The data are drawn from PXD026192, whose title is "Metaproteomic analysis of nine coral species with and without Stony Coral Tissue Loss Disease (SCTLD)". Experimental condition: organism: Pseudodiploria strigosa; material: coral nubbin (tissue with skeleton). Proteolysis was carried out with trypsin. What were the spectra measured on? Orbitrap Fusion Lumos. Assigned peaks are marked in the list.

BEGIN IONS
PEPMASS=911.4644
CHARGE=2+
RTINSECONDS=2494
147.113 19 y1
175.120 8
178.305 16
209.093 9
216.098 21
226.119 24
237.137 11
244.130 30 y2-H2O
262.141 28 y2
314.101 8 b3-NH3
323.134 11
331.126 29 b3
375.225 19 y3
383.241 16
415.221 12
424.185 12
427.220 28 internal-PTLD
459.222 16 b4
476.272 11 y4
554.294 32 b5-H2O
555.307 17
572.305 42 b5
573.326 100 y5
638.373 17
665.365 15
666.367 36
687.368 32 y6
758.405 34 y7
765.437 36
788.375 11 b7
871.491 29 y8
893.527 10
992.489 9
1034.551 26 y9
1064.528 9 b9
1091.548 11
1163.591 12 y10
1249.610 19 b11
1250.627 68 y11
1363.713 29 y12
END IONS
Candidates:
1. SNEKLSEYLANPTLDK: 99%
Modified residues: none; Precursor mass error: -0.7 ppm; Share of listed intensity explained: 69%; Backbone bonds with an ion: 13 of 15; Observed mass: 1820.914 Da